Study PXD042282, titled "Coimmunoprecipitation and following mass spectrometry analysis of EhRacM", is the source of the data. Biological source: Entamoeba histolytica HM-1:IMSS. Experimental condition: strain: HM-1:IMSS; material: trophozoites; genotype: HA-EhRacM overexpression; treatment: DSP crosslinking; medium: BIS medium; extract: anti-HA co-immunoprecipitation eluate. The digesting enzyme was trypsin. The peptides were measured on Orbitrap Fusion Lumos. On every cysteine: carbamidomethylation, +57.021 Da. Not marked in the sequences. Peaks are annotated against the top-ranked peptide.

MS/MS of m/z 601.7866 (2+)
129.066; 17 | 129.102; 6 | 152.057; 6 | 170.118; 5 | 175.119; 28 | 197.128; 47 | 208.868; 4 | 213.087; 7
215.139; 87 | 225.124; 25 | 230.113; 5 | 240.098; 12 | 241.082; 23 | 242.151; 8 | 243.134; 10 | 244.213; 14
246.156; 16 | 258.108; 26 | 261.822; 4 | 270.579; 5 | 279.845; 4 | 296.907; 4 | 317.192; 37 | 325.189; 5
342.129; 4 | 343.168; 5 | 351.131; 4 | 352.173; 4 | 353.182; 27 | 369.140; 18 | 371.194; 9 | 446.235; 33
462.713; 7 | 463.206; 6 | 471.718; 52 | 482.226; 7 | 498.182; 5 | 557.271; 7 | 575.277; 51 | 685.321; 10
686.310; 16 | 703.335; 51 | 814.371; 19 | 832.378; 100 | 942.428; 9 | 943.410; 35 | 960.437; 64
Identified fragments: 175.119 -> y1, 215.139 -> a2, 225.124 -> b2-H2O, 230.113 -> internal QE-CO, 240.098 -> internal QE-H2O, 242.151 -> internal IQ, 243.134 -> b2, 246.156 -> y2, 258.108 -> internal QE, 317.192 -> y3, 343.168 -> y6-H2O²⁺, 352.173 -> y6²⁺, 353.182 -> b3-H2O, 371.194 -> b3, 446.235 -> y4, 471.718 -> y8-H2O²⁺, 482.226 -> b4-H2O, 557.271 -> y5-H2O, 575.277 -> y5, 685.321 -> y6-H2O, 686.310 -> y6-NH3, 703.335 -> y6, 814.371 -> y7-H2O, 832.378 -> y7, 942.428 -> y8-H2O, 943.410 -> y8-NH3, 960.437 -> y8
Sequence: EIQEQEEAAR, 0.99
Molecular formula: C48H79N15O21; Backbone bonds with an ion: 8 of 9; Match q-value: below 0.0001; Protein match: C2 NT-type domain-containing protein (EHI_169670, C4M8U8); Protein positions: 218-227; Protein's organism: Entamoeba histolytica